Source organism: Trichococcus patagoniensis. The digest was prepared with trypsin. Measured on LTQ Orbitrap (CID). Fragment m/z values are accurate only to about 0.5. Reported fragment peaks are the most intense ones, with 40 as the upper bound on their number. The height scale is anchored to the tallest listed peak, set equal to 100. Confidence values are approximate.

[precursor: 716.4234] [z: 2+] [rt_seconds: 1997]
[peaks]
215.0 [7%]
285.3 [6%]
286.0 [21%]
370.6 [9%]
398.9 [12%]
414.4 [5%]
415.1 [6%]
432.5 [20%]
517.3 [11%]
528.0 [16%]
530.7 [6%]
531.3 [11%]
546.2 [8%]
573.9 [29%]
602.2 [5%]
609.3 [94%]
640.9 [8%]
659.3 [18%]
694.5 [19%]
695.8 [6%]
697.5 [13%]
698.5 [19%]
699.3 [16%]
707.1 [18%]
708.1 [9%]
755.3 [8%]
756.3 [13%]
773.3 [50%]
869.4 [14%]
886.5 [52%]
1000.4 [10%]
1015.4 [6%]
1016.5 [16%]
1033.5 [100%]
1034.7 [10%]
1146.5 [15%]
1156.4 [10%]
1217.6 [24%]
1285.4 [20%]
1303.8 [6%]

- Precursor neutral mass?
  The calculation (m/z − 1.00728) × 2 returns 1430.832 Da.

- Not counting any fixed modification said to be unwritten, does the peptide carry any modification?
  No modifications to list.

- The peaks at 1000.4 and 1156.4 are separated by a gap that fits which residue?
  The spacing of 156.0 matches arginine (R), whose residue mass is 156.1.

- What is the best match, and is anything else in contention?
  TIAIFINQVREK
Estimated confidence: 99%
Other contenders: nothing close

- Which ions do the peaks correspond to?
  215.0 [b2], 286.0 [b3], 398.9 [b4], 414.4 [y3-H2O], 415.1 [y3-NH3], 517.3 [y8++], 531.3 [y4], 546.2 [b5], 573.9 [y9++], 609.3 [y10++], 659.3 [y5 or b6], 707.1 [prec-H2O++], 755.3 [b7-H2O or y6-H2O], 756.3 [b7-NH3 or y6-NH3], 773.3 [y6], 869.4 [y7-NH3], 886.5 [y7], 1000.4 [b9], 1015.4 [y8-H2O], 1016.5 [y8-NH3], 1033.5 [y8], 1034.7 [y8 isotope], 1146.5 [y9], 1156.4 [b10], 1217.6 [y10], 1285.4 [b11]